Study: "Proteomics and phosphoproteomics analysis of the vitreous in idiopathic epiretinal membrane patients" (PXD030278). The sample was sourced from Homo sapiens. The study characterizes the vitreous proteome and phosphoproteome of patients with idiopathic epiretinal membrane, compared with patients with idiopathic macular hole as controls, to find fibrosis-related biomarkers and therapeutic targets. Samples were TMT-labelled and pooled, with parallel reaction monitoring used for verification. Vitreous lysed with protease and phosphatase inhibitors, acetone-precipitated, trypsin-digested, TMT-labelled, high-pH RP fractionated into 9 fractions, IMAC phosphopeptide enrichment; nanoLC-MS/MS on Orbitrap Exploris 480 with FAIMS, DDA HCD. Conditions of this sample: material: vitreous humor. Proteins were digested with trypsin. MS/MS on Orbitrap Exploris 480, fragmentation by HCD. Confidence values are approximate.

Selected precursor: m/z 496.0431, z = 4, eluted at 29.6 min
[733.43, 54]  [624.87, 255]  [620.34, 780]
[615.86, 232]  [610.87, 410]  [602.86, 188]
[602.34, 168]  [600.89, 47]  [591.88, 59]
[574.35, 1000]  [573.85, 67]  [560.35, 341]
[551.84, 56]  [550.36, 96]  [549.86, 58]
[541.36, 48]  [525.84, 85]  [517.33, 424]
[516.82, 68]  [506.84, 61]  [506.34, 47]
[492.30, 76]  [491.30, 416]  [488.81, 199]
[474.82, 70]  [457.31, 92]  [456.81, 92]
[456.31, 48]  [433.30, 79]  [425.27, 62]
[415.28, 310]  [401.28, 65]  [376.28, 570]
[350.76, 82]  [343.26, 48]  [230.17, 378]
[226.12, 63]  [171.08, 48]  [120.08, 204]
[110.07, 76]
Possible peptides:
1) [TMT6plex]-LK[TMT6plex]EFGNTLEDK[TMT6plex] | 0.99
Elemental formula: C81[13C]12H152N17[15N]3O26; Calculated mass: 1980.1500 Da; Error: -3.4 ppm; Bonds covered: 10 of 10; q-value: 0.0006; From protein: Apolipoprotein C-I (APOC1, P02654); Location: 37-47; Observed mass: 1980.143 Da; Order taken from the database: none
Peak annotations: y1 +K[TMT6plex] = 376.28, y2 +D = 491.30, y3 +E = 620.34, y4 +L = 733.43, b1 +[TMT6plex]-L = 343.26, b2^2+ +K[TMT6plex] = 350.76, b3^2+ +E = 415.28, b4^2+ +F = 488.81, b5^2+ +G = 517.33, b6^2+ +N = 574.35, b7^2+ +T = 624.87, y3-H2O = 602.34, b7-H2O^2+ = 615.86, imm F = 120.08, tag ion = 230.17